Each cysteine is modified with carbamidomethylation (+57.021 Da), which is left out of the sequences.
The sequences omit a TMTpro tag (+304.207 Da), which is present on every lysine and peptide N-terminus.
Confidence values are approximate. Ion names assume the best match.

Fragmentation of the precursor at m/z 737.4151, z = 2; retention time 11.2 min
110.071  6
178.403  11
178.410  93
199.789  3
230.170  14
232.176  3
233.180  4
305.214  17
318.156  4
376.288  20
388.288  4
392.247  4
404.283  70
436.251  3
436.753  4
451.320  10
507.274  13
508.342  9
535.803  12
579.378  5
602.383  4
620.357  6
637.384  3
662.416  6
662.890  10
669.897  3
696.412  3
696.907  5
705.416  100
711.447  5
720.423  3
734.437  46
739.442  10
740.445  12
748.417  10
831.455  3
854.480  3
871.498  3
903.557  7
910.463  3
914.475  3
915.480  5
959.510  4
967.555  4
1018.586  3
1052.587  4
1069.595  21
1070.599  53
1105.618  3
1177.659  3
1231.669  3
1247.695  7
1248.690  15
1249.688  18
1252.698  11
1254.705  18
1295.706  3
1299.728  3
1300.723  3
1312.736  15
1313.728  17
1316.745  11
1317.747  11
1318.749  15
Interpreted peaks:
y1+ +K: 451.320
y2+ +Q: 579.378
y4+ +QM[Oxidation]: 854.480
y5+ +L: 967.555
b1+ +S: 392.247
b2+ +D: 507.274
b3+ +L: 620.357
b4+ +Q: 748.417
y3-CH4SO+: 662.416
y5-CH4SO+: 903.557
y6-CH4SO+: 1018.586
b5-CH4SO+: 831.455
b6-CH4SO+: 959.510
a4+: 720.423
p-CH4SO++: 705.416
tag ion: 305.214
Plausible peptides:
* SDLQM[Oxidation]QK - 90%
Modified residues: oxidation on M5 | Chemical formula: C50[13C]14H110N12[15N]4O20S | Calculated monoisotopic mass: 1472.8154 Da | Mass error: +0.2 ppm | Matched intensity: 25% | Protein match: Probable rRNA-processing protein EBP2 (EBNA1BP2, Q99848) | Position in protein: 143-149 | Organism: Homo sapiens | Observed mass: 1472.816 Da | Order taken from the database: none

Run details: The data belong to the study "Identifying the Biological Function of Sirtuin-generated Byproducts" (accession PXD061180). The sample is from Homo sapiens. Sample conditions: strain: HCT116; material: cell lysate; extract: soluble fraction after 48-58 °C heat gradient; multiplexed treatments: water control, O-acetyl-ADP-ribose, ADP-ribose, nicotinamide, NAD, AMP (1 mM each). Proteins were cut into peptides with trypsin. Acquisition details: instrument Orbitrap Fusion Lumos, fragmentation HCD.